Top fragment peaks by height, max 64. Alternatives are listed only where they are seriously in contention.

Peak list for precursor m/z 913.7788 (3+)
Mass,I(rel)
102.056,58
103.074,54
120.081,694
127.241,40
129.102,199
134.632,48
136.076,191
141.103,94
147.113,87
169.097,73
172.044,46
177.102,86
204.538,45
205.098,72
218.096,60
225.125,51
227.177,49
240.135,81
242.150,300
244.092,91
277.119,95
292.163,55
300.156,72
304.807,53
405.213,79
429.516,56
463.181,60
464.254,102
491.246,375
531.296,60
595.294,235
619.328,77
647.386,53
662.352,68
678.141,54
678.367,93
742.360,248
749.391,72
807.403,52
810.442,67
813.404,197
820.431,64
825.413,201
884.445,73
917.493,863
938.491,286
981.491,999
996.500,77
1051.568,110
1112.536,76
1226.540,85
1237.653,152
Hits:
1. IQYKEYIIEGFENMPAAFMGM(ox)LK (prob. 95%)
Modifications: oxidation on M21; Formula: C126H191N27O35S3; Error: -0.5 ppm; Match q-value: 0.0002; Protein's organism: Homo sapiens; Neutral mass: 2738.315 Da
Peaks accounted for: 102.056 (imm(E)) | 120.081 (imm(F)) | 129.102 (y1-H2O) | 136.076 (imm(Y)) | 141.103 (int PA-CO) | 147.113 (y1) | 169.097 (int PA) | 177.102 (int GF-CO) | 205.098 (int GF) | 225.125 (b2-NH3) | 227.177 (int II) | 240.135 (int PAA) | 242.150 (b2) | 244.092 (int EN) | 277.119 (int FE) | 292.163 (int YK) | 300.156 (int IEG) | 405.213 (b3) | 463.181 (int EGFE) | 464.254 (y4) | 491.246 (y9^2+) | 531.296 (y5-CH4SO) | 595.294 (y5) | 619.328 (b10^2+) | 662.352 (b5) | 678.367 (y6-CH4SO) | 742.360 (y6) | 807.403 (b6-H2O) | 813.404 (y7) | 825.413 (b6) | 884.445 (y8) | 917.493 (y9-CH4SO) | 938.491 (b7) | 981.491 (y9) | 1112.536 (y10) | 1237.653 (b10)

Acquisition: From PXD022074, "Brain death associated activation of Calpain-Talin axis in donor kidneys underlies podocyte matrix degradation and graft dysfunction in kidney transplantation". Species: Homo sapiens. Sample conditions: run type: fraction series; material: kidney cortex biopsy, pooled; fraction: gel slice 16. Digestion of the proteins employed trypsin. Recorded on Q Exactive HF.